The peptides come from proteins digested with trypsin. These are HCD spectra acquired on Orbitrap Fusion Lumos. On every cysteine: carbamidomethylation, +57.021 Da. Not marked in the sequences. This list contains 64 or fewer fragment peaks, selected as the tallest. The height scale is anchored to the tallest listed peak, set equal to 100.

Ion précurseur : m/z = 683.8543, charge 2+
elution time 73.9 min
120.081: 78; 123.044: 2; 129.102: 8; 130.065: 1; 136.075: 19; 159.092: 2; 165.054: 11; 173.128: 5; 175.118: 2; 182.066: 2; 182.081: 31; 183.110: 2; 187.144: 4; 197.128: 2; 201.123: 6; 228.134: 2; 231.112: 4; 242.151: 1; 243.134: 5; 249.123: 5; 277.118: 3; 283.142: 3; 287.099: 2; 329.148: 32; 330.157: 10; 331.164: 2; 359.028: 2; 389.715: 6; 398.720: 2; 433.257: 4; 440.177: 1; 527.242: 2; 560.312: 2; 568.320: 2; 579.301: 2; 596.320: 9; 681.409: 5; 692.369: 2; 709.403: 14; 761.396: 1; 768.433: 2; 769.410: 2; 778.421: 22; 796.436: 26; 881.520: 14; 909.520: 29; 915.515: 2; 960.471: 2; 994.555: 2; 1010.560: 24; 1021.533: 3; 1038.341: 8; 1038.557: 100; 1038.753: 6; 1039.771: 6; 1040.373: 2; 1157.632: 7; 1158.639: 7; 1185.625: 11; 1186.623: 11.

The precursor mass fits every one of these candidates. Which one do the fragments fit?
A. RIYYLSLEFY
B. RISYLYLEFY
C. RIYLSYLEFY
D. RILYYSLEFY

RIYYLSLEFY, labeled A. Per candidate, the matched b and y ions number 10 for A, 7 for B, 8 for C and 8 for D.

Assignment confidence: 0.99
What each peak is:
- b8, 1038.557
- immonium F, 120.081
- y2, 329.148
- y1, 182.081
- b7, 909.520
- b6, 796.436
- a8, 1010.560
- b6-18, 778.421
- immonium Y, 136.075
- b5, 709.403
- a7, 881.520
- b9 M+1, 1186.623
- b9, 1185.625
- b4, 596.320
- a9 M+1, 1158.639
- a9, 1157.632
- b6-18^2, 389.715
- internal LS, 201.123
- internal EF-28, 249.123
- a5, 681.409
- internal LE, 243.134
- internal LS-28, 173.128
- b3, 433.257
- b8-17, 1021.533
- internal EF, 277.118
- b6^2, 398.720
- a4, 568.320
- b4-17, 579.301
- b5-17, 692.369
- y3-18, 440.177